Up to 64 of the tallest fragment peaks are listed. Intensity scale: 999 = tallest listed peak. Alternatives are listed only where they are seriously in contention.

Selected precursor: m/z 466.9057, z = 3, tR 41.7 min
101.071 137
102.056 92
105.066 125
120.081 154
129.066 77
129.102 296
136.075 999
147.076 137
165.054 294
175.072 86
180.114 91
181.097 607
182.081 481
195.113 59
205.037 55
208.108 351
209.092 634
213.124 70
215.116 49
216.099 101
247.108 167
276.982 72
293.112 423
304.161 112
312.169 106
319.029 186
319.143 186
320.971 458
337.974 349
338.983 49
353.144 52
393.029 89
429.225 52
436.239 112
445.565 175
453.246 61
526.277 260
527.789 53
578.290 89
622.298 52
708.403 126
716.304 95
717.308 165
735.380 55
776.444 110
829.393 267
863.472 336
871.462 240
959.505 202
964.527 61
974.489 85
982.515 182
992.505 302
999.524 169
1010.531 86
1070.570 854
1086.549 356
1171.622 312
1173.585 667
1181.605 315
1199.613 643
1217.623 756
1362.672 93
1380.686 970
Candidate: QPSSQYRIKEY
ID confidence: firm
PTMs: none | Chemical formula: C62H95N17O20 | Mass error: +1.0 ppm | Matched intensity: 50% | Bond coverage: 6 of 10 | From protein: FERM domain-containing protein 4A (FRMD4A, Q9P2Q2) | Taxon: Homo sapiens
Fragment annotation:
  101.07 a1
  102.06 imm(E)
  136.08 imm(Y)
  147.08 SS-28 internal
  175.07 SS internal
  182.08 y1
  208.11 b2-18
  209.09 b2-17
  216.10 SQ internal
  293.11 y2-18
  436.24 y6^2
  578.29 y9-18^2
  708.40 y5
  829.39 b7-18
  871.46 y6
  999.52 y7
  1070.57 b9-18
  1086.55 y8
  1173.59 y9
  1199.61 b10-18
  1217.62 b10

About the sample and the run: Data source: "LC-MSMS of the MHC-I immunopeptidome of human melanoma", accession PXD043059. Origin (species): Homo sapiens. Sample details: extract: MHC class I immunoprecipitated peptides. The peptides were analyzed without enzymatic digestion. Acquisition was done on orbitrap.